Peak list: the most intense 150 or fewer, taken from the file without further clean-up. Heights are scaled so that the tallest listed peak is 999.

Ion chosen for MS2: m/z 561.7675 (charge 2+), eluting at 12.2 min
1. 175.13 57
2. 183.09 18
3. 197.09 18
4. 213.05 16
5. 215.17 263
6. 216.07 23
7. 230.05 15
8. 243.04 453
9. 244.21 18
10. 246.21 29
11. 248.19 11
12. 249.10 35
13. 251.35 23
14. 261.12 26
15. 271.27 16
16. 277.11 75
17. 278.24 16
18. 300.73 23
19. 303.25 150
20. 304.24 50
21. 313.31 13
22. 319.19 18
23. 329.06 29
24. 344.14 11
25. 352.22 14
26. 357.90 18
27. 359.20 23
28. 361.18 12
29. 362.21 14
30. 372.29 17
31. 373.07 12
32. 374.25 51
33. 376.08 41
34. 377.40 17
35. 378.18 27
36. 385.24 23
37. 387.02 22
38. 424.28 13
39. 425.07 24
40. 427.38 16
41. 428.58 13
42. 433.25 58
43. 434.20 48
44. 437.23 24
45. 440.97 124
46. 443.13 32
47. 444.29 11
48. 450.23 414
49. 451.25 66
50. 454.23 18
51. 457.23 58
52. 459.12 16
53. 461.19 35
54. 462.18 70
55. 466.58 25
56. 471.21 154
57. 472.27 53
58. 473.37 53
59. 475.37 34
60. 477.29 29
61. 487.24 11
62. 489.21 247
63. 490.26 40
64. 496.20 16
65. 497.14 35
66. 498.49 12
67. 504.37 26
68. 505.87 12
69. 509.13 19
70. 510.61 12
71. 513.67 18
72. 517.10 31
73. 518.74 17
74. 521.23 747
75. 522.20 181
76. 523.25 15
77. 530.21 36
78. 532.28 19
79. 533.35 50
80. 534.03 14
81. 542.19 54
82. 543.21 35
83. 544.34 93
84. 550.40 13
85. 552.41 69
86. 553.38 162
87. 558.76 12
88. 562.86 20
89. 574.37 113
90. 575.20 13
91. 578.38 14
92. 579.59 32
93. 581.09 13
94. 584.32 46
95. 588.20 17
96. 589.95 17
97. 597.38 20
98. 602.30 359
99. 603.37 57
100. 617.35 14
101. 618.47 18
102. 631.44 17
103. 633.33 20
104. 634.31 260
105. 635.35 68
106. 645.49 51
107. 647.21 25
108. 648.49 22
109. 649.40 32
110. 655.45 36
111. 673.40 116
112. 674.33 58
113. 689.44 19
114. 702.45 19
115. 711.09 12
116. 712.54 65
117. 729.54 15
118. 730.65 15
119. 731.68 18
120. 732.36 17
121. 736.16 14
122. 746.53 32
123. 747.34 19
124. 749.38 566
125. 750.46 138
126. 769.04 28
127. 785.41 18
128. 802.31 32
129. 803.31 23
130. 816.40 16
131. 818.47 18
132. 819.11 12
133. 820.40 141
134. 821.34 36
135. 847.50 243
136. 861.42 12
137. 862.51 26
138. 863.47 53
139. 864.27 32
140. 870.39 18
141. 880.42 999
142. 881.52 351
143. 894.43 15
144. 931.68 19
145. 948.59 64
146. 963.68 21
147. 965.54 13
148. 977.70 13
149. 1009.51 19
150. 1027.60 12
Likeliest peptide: LEMDLAM[Oxidation]QR (99%)
Elemental formula: C45H79N13O16S2
Monoisotopic mass: 1121.5209 Da
Precursor mass error: -0.4 ppm
Share of listed intensity explained: 66%
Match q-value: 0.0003
Neutral mass: 1121.520 Da
Stretches of unproven order: L1-E2
Fragment assignments:
  175.13 y1
  303.25 y2
  450.23 y3
  521.23 y4
  634.31 y5
  749.38 y6
  880.42 y7
  440.97 y7++
  243.04 b2
  374.25 b3
  489.21 b4
  602.30 b5
  673.40 b6
  820.40 b7
  471.21 b4-H2O
  584.32 b5-H2O
  802.31 b7-H2O
  215.17 a2
  461.19 a4
  574.37 a5
  451.25 y3 isotope
  472.27 b4-H2O isotope
  490.26 b4 isotope
  522.20 y4 isotope
  603.37 b5 isotope
  635.35 y5 isotope
  674.33 b6 isotope
  750.46 y6 isotope
  821.34 b7 isotope
  881.52 y7 isotope

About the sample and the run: Organism(s): Rattus norvegicus. Recorded for this sample: strain: CHO; material: cells; genotype: stable expression of RNG140-GFP; treatment: anti-GFP immunoprecipitation; extract: immunoprecipitate, in-gel trypsin digest. Digestion: trypsin. Instrument | LTQ Orbitrap Elite. Fragment m/z values are accurate only to about 0.5.